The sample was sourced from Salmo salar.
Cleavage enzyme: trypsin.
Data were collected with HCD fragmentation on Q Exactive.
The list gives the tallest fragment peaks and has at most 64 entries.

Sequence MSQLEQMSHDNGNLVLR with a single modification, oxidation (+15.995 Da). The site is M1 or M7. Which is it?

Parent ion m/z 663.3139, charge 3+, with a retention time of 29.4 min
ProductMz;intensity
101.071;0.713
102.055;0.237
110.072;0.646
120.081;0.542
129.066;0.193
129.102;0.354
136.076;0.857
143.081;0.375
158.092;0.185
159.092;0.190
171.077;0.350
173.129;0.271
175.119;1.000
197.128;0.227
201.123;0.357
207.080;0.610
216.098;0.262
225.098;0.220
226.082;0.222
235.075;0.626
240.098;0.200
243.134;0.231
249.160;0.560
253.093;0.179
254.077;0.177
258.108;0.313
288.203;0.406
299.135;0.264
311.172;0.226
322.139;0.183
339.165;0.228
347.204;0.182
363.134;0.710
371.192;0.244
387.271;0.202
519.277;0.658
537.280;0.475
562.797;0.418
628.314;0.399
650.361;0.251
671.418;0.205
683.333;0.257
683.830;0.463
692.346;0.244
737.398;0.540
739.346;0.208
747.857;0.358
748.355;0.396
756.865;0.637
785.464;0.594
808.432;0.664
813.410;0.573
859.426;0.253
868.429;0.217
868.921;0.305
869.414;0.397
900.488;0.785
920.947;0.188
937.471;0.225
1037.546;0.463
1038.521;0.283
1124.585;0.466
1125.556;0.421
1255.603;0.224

Localization to M1 is in line with b(2) at 235.075, b(3) at 363.134 and y(13)²⁺ at 756.865; localization to M7 is not. The modification is placed on M1, which gives M[Oxidation]SQLEQMSHDNGNLVLR.

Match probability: 99%
Fragment annotation:
* 175.119 = y(1)
* 288.203 = y(2)
* 387.271 = y(3)
* 671.418 = y(6)
* 785.464 = y(7)
* 900.488 = y(8)
* 1037.546 = y(9)
* 519.277 = y(9)²⁺
* 1124.585 = y(10)
* 562.797 = y(10)²⁺
* 1255.603 = y(11)
* 628.314 = y(11)²⁺
* 692.346 = y(12)²⁺
* 756.865 = y(13)²⁺
* 813.410 = y(14)²⁺
* 920.947 = y(16)²⁺
* 235.075 = b(2)
* 363.134 = b(3)
* 158.092 = y(1)-NH3
* 683.333 = y(12)-H2O²⁺
* 683.830 = y(12)-NH3²⁺
* 747.857 = y(13)-H2O²⁺
* 748.355 = y(13)-NH3²⁺
* 868.429 = y(15)-H2O²⁺
* 868.921 = y(15)-NH3²⁺
* 171.077 = b(2)-CH4SO
* 299.135 = b(3)-CH4SO
* 207.080 = a(2)
* 216.098 = int(SQ)
* 225.098 = int(SH)
* 240.098 = int(EQ-H2O)
* 243.134 = int(LE)
* 253.093 = int(HD)
* 258.108 = int(EQ)
* 371.192 = int(QLE)
* 101.071 = imm. Q
* 102.055 = imm. E
* 110.072 = imm. H